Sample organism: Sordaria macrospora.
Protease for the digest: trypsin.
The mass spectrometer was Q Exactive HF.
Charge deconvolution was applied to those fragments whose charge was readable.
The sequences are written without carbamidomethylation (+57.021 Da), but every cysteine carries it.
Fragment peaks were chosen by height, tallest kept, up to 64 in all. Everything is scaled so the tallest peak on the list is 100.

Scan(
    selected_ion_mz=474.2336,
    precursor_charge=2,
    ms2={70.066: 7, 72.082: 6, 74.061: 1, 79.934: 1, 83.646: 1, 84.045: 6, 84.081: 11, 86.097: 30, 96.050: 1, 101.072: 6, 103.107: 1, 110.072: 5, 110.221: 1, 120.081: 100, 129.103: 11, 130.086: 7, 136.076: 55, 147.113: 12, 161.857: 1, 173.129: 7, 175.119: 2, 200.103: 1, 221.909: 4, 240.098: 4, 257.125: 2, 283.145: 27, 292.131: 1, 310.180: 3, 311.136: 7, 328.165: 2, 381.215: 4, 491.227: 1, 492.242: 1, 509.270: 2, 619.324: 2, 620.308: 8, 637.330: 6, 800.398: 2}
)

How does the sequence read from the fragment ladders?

The precursor at m/z 474.2336, charge 2+, has a neutral mass of 946.453 Da.

y-ion series, C-terminus onward, starting at 19.018 (water plus a proton):
y1 147.113: +128.095 = K
y2 310.180: +163.067 = Y
y3 381.215: +71.035 = A
y4 509.270: +128.055 = Q
y5 637.330: +128.060 = Q
y6 800.398: +163.068 = Y
MH+ minus the last y ion: 147.06 = F

The match is the peptide FYQQAYK. Its calculated mass is 946.455 Da.

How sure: secure
Marked peaks: 120.081 (Imm-F), 136.076 (Imm-Y), 283.145 (a2), 147.113 (y1), 129.103 (y1-H2O), 84.081 (Imm-K-NH3), 620.308 (y5-NH3), 130.086 (y1-NH3), 311.136 (b2), 637.330 (y5), 101.072 (Imm-Q), 84.045 (Imm-Q-NH3), 381.215 (y3), 310.180 (y2), 800.398 (y6), 509.270 (y4), 328.165 (int(QQA)), 257.125 (int(QQ)), 492.242 (y4-NH3), 491.227 (int(YQQA)), 292.131 (int(YQ)), 200.103 (int(QA))